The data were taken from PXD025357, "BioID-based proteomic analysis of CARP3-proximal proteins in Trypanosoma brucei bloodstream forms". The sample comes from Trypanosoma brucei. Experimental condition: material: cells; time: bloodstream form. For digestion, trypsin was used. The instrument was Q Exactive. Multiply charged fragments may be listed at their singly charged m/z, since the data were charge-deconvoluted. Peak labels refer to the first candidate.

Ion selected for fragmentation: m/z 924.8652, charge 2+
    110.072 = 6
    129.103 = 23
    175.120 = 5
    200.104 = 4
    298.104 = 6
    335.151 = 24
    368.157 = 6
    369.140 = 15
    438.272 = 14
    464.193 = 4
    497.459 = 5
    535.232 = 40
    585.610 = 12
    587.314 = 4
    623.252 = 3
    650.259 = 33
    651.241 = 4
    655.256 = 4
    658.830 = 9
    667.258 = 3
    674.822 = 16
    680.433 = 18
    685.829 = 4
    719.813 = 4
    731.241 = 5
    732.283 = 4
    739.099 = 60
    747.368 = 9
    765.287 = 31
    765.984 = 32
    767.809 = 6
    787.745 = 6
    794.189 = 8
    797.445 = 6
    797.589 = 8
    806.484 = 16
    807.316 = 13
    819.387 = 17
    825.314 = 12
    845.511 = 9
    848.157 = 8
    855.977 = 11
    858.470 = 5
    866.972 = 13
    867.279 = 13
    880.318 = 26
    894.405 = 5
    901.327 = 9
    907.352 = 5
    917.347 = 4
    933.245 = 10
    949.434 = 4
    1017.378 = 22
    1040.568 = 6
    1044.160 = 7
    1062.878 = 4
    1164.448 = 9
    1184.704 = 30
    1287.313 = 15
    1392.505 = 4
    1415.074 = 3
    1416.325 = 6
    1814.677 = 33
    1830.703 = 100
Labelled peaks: 175.120 y1, 335.151 y2, 464.193 y3, 535.232 y4, 650.259 y5, 765.287 y6, 880.318 y7, 1017.378 y8, 1164.448 y9, 1392.505 y11, 732.283 y12^2, 767.809 y13^2, 825.314 y14^2, 200.104 b2, 298.104 b3-NH3, 368.157 b4-H2O, 369.140 b4-NH3, 110.072 imm(H)
Rank 1: QADAANNFHDN(+0.98)DAEC(+57.02)R - 98%
Modified residues: deamidation on N11 and carbamidomethylation on C15 | Mass error: +1.6 ppm | Explained intensity: 30% | Bond coverage: 13 of 15 | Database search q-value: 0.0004 | Residues the ladder does not order: Q1-A2